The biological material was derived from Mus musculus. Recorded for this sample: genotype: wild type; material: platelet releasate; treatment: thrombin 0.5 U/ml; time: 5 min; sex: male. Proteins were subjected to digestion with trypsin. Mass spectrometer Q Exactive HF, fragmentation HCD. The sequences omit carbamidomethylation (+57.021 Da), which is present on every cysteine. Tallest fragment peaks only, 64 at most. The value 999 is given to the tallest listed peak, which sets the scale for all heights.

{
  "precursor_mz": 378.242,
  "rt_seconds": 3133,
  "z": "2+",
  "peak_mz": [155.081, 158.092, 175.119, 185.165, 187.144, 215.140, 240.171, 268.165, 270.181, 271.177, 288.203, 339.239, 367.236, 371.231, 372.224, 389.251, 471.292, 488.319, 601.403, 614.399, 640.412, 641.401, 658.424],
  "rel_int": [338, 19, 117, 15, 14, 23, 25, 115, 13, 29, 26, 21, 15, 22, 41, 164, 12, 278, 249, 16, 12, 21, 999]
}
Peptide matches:
#1 PGLVTLR | very high
Modified residues: none
Bonds covered: 6 of 6
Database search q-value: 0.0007
Neutral mass: 754.469 Da
Specificity: one end was not made by the enzyme
Residues whose order the peaks leave open: none
Interpreted peaks: b2 at 155.081 | y1-NH3 at 158.092 | y1 at 175.119 | int(TL-CO) at 187.144 | int(TL) at 215.140 | a3 at 240.171 | b3 at 268.165 | int(GLV) at 270.181 | y2-NH3 at 271.177 | y2 at 288.203 | a4 at 339.239 | b4 at 367.236 | int(GLVT) at 371.231 | y3-NH3 at 372.224 | y3 at 389.251 | y4-NH3 at 471.292 | y4 at 488.319 | y5 at 601.403 | y6-H2O at 640.412 | y6-NH3 at 641.401 | y6 at 658.424